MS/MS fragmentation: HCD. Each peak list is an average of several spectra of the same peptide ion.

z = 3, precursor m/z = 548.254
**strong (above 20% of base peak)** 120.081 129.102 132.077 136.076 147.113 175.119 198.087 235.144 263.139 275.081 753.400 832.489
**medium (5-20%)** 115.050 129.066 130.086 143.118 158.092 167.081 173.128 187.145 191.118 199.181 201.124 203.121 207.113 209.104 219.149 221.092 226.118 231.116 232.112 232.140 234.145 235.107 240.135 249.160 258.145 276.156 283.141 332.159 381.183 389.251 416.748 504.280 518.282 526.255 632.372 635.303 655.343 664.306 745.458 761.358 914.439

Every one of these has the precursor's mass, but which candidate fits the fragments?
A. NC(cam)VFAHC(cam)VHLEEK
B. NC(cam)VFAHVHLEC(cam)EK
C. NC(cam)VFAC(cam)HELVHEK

NC(cam)VFAHC(cam)VHLEEK, candidate A.

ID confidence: confident, 99%
Fragment ions:
Imm-F: 120.08
y_1-H2O: 129.10
y_1-NH3: 130.09
y_1: 147.11
y_2-H2O: 258.15
b_2: 275.08
y_2: 276.16
y_4: 518.28
y_8^2: 526.26
y_10^2: 635.30
y_5: 655.34
y_7: 914.44